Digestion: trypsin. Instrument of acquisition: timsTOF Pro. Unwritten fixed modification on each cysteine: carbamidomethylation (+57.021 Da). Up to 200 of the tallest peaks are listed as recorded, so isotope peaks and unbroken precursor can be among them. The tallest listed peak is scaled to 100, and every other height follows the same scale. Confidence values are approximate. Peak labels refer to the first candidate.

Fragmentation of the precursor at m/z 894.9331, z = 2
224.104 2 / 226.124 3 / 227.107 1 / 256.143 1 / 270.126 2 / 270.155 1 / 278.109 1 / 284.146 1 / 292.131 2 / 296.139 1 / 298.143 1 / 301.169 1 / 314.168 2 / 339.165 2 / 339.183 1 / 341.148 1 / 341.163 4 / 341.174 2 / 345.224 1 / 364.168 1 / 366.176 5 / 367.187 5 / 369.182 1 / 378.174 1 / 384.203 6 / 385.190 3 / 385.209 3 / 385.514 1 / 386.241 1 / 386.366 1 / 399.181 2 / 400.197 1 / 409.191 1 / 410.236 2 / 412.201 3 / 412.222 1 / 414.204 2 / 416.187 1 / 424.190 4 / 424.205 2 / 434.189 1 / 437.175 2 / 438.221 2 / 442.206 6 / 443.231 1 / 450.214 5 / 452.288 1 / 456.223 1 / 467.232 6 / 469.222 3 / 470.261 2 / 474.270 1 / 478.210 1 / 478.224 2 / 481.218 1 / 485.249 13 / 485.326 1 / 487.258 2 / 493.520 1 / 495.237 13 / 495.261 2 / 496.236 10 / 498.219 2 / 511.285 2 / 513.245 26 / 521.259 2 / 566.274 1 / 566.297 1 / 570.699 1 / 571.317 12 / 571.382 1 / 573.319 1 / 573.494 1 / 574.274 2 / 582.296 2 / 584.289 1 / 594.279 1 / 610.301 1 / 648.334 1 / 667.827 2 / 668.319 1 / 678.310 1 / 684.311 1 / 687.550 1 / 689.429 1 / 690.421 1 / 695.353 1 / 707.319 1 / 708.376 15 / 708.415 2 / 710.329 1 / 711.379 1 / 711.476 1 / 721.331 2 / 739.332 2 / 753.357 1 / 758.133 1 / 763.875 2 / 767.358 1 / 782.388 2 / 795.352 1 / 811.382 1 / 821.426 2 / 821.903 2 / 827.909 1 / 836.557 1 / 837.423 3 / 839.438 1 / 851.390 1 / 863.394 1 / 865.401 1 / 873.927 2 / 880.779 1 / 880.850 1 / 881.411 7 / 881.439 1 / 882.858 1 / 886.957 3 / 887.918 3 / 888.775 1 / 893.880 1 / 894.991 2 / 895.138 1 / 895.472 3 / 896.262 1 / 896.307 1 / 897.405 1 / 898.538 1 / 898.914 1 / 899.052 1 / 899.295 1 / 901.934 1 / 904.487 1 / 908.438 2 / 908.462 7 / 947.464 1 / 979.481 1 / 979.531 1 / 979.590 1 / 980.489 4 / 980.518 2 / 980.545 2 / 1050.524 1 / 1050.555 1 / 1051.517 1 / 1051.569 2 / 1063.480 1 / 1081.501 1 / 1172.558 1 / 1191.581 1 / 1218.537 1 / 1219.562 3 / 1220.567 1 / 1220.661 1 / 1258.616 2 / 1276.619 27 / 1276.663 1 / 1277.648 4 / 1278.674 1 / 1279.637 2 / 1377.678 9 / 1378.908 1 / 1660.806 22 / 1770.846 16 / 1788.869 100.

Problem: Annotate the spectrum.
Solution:
- 345.224: y3 +AVR
- 474.270: y4 +E
- 571.317: y5 +P
- 708.376: y6 +H
- 837.423: y7 +E
- 908.462: y8 +A
- 979.481: y9 +A
- 1050.524: y10 +A
- 1276.619: y12 +PE
- 1377.678: y13 +T
- 782.388: y14++ +W
- 1660.806: y15 +P
- 412.201: b4
- 513.245: b5 +T
- 610.301: b6 +P
- 739.332: b7 +E
- 881.411: b9 +AA
- 1081.501: b11 +AE
- 1218.537: b12 +H
- 1258.616: y12-H2O
- 821.903: y15-H2O++
- 495.237: b5-H2O
- 721.331: b7-H2O
- 863.394: b9-H2O
- 1063.480: b11-H2O
- 384.203: a4
- 485.249: a5
- 1788.869: parent
- 341.163: internal-GPW
- 385.190: internal-PWT
- 442.206: internal-GPWT
- 385.209: a4 M+1

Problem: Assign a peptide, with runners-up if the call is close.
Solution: AGPWTPEAAAEHPEAVR 99%

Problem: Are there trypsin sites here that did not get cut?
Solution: None were missed.

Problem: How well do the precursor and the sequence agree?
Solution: The theoretical m/z is 894.9368, which gives an error of -4.2 ppm.

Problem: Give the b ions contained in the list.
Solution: b4, b5, b6, b7, b9, b11 and b12.